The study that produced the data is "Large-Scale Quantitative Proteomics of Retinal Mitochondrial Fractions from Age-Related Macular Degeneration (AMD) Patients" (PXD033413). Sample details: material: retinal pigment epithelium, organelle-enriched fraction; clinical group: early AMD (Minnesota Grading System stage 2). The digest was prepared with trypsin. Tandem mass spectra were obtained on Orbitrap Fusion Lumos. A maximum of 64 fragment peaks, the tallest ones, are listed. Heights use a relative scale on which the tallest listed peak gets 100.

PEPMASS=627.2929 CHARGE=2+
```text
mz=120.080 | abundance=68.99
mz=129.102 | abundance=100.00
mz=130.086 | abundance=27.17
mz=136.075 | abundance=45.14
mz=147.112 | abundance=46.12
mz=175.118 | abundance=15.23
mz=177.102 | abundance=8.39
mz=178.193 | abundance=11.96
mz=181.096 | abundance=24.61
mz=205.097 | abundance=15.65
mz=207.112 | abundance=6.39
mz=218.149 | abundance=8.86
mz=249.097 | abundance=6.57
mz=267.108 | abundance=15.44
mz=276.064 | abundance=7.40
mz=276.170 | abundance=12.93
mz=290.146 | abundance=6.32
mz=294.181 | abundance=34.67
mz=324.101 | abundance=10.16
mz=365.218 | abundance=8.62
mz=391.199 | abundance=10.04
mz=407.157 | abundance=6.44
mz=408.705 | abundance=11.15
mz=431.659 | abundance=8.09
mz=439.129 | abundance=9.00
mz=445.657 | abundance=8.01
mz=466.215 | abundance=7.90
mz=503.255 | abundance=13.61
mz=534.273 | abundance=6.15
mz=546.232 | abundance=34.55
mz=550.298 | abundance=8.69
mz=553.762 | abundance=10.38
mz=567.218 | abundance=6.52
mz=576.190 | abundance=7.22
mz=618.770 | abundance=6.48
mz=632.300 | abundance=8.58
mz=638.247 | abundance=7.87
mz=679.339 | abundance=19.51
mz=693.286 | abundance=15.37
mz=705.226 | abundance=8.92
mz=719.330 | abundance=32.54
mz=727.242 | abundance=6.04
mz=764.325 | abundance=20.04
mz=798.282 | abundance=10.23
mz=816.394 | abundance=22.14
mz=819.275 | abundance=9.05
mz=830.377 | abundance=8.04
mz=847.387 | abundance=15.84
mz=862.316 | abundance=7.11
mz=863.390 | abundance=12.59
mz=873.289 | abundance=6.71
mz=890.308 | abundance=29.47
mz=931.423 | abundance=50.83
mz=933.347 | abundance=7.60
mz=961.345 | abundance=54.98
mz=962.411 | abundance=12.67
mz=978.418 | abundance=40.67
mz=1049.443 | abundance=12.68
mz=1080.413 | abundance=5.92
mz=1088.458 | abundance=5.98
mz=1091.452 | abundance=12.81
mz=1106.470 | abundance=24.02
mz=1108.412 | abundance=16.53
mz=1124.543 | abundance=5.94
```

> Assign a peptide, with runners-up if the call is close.
FKDVAGC[Carbamidomethyl]EEAK
Match confidence: 99%

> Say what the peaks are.
y1 = 147.112 | y2 = 218.149 | y6 = 693.286 | y7 = 764.325 | y8 = 863.390 | y9 = 978.418 | y10^2 = 553.762 | b2 = 276.170 | b3 = 391.199 | y1-H2O = 129.102 | y1-NH3 = 130.086 | imm. F = 120.080
Likely co-fragmented peptide: YC[Carbamidomethyl]DHENAAFK (2+), giving y2 = 294.181 | b2 = 324.101 | y3 = 365.218 | b3 = 439.129 | y5 = 550.298 | b4 = 576.190 | y6 = 679.339 | b5 = 705.226 | y7 = 816.394 | b6 = 819.275 | b7 = 890.308 | y8 = 931.423 | b8 = 961.345 | y9 = 1091.452 | b9 = 1108.412